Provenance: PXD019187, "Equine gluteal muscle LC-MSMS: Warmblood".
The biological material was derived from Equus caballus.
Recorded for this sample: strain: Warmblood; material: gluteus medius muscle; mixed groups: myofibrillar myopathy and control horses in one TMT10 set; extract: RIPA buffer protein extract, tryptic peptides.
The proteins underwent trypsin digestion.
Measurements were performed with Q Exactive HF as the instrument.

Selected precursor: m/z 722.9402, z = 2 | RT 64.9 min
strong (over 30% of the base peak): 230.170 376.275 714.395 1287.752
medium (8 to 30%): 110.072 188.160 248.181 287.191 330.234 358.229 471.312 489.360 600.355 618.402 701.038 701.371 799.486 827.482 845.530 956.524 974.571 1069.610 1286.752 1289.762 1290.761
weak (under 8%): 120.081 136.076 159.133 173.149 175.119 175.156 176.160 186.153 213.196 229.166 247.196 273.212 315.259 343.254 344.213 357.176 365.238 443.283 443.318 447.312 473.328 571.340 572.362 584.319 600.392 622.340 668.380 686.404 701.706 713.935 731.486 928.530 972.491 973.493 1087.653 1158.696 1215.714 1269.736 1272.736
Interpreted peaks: 230.170 = intact tag, 287.191 = b1, 330.234 = a2, 357.176 = internal LEN, 358.229 = b2, 376.275 = y1, 443.318 = a3, 471.312 = b3, 489.360 = y2, 571.340 = y8-NH3++, 572.362 = a4, 600.355 = b4, 600.392 = y3-H2O, 618.402 = y3, 686.404 = a5, 713.935 = precursor-H2O++, 714.395 = b5, 731.486 = y4, 799.486 = a6, 827.482 = b6, 845.530 = y5, 928.530 = a7, 956.524 = b7, 974.571 = y6, 1069.610 = b8, 1087.653 = y7, 1158.696 = y8
ID: (+229.16)-GALENIELK(+229.16), probability 0.99
Error: -3.1 ppm
Intensity explained: 62%
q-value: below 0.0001
Protein: Ribosomal protein L3 like (RPL3L, A0A3Q2L7C9)
Taxon: Equus caballus